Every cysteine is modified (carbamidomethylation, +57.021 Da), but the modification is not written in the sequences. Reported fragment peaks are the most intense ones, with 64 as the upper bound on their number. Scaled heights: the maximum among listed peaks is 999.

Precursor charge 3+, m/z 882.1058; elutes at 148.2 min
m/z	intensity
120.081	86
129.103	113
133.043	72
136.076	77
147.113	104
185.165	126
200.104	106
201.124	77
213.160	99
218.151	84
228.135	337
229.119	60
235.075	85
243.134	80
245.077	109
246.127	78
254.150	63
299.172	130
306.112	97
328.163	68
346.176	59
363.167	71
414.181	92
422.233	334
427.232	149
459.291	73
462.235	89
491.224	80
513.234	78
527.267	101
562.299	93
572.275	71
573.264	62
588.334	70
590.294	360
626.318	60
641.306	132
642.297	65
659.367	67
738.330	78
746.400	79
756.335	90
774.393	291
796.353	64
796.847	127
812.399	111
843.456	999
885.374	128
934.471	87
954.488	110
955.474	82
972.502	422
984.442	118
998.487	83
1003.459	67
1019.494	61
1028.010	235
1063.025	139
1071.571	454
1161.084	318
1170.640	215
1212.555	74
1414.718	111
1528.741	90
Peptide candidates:
1) VQAQYPGVCINN(deam)EVVEPSAEQIAK: 0.75
2) VQAQYPGVCIN(deam)NEVVEPSAEQIAK: 0.25
Fragment ions under the best match: 843.46: y8, 1071.57: y10, 972.50: y9, 590.29: b5, 228.14: b2, 422.23: y8²⁺, 1028.01: y19²⁺, 1170.64: y11, 427.23: b4, 641.31: int. PGVCIN, 299.17: b3, 129.10: y1-H2O, 1414.72: y13, 954.49: y9-H2O, 245.08: int. N(deam)E, 200.10: int. QA, 147.11: y1, 527.27: int. PGVCI, 562.30: a5, 414.18: int. PGVC, 1528.74: y14, 218.15: y2, 955.47: y9-NH3, 491.22: int. QAQY, 746.40: y7, 513.23: int. PSAEQ, 136.08: imm. Y, 201.12: y2-NH3, 459.29: y4, 133.04: imm. C(cam), 363.17: int. AQY, 588.33: y5, 328.16: int. QAQ, 1003.46: b9, 659.37: y6, 254.15: int. PGV, 573.26: b5-NH3, 1019.49: y19-NH3²⁺, 229.12: int. EV, 626.32: int. PSAEQI

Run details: Sample origin: Homo sapiens. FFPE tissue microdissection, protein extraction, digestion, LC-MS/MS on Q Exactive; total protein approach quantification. Sample conditions: material: colorectal tissue, microdissected cells (FFPE); clinical group: adenoma. Proteolysis: trypsin. Tandem mass spectra were obtained by HCD.